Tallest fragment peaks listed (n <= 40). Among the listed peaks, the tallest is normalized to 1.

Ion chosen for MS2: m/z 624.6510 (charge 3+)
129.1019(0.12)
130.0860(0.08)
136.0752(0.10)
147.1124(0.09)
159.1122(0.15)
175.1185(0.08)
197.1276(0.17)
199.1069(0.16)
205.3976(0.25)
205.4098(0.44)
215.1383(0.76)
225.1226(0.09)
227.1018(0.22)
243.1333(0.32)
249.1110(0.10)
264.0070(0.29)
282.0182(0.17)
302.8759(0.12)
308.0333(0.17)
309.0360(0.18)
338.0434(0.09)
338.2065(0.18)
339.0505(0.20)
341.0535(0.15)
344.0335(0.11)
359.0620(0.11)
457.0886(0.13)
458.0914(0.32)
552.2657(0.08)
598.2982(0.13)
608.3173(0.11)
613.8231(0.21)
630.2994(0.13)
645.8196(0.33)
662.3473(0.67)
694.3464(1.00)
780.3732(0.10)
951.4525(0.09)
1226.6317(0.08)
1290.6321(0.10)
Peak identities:
* 694.3464 = y12 2+
* 215.1383 = a2
* 662.3473 = y12-CH4SO 2+
* 645.8196 = y11 2+
* 243.1333 = b2
* 613.8231 = y11-CH4SO 2+
* 338.2065 = b3-H2O
* 129.1019 = y1-H2O
* 608.3173 = y5
* 1290.6321 = y11
* 951.4525 = y8
* 225.1226 = b2-H2O
* 147.1124 = y1
* 552.2657 = int. PPEID
* 1226.6317 = y11-CH4SO
* 130.0860 = y1-NH3
ID: EILEPPEIDLDASM[Oxidation]RK
P(correct): 0.90
Precursor error: -1.8 ppm
Cleavages seen: 6 of 15
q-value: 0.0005
From protein: Titin (Ttn, A2ASS6)
Residues: 20388-20403
Organism: Mus musculus
Observed mass: 1870.931 Da

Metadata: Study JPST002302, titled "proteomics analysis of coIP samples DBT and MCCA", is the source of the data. The specimen is from Mus musculus. Conditions of this sample: treatment: anti-MCCA antibody pull-down. Protease: trypsin. Measured on Q Exactive (HCD).